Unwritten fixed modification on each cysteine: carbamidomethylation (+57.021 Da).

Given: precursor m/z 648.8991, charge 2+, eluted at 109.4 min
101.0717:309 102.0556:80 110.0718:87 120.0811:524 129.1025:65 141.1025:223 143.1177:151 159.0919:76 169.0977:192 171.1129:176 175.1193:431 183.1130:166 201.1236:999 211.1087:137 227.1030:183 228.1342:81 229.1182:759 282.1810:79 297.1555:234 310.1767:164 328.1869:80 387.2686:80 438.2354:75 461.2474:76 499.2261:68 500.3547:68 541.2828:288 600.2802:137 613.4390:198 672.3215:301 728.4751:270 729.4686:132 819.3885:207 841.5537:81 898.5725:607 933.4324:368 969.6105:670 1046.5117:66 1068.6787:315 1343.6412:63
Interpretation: EVVAGLDILIVR (0.99)
Elemental formula: C59H105N15O17 | Calculated mass: 1295.7813 Da | Intensity explained: 56% | Cleavages seen: 8 of 11 | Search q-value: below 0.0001 | Source protein: 3-isopropylmalate dehydrogenase (leuB, A1AZ60) | Residues: 124-135 | Protein's organism: Paracoccus denitrificans | Precursor neutral mass: 1295.784 Da
Fragment annotation: 175.1193 -> y1, 387.2686 -> y3, 500.3547 -> y4, 613.4390 -> y5, 841.5537 -> y7, 898.5725 -> y8, 969.6105 -> y9, 1068.6787 -> y10, 229.1182 -> b2, 328.1869 -> b3, 211.1087 -> b2-H2O, 310.1767 -> b3-H2O, 438.2354 -> b5-H2O, 102.0556 -> a1, 201.1236 -> a2, 143.1177 -> VA-CO internal, 171.1129 -> VA internal, 228.1342 -> VAG internal

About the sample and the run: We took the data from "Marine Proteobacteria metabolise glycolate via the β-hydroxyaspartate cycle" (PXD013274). The biological material was derived from Paracoccus denitrificans PD1222. Experimental condition: strain: PD1222; material: cells; time: mid-exponential phase; extract: SDS lysate, tryptic peptides (SP3). The enzyme used for digestion was trypsin. MS used: Q Exactive.